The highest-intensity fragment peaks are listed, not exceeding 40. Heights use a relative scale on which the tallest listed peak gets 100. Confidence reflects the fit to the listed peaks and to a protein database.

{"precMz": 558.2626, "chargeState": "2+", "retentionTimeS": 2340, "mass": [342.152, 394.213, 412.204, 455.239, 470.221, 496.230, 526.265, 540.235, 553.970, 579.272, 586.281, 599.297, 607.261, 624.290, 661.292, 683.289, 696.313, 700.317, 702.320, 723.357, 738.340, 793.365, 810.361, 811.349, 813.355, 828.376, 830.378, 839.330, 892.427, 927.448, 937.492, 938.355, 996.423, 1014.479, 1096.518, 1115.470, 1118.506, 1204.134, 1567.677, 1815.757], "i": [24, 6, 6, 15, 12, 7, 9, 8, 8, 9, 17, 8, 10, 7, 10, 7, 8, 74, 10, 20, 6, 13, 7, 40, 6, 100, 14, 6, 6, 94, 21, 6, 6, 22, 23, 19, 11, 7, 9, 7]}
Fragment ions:
- 342.15: y2
- 455.24: y3
- 586.28: y4
- 700.32: y5
- 828.38: y6
- 927.45: y7
- 1014.48: y8
- 661.29: b6
- 683.29: y5-NH3
- 811.35: y6-NH3
- 496.23: int(NMLH)
Peptide matches:
1. TSVQNMLHW	very high, 99%
Modifications: none
Chemical formula: C49H74N14O14S

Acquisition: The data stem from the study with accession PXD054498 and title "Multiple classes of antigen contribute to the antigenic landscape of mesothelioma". The biological material was derived from Homo sapiens. Recorded for this sample: material: pleural effusion cells; clinical group: epithelioid malignant pleural mesothelioma; extract: HLA class I peptides (W6/32 immunoprecipitation). The spectra come from peptides that were not subjected to protease digestion. Data acquired on Bruker Daltonics timsTOF series.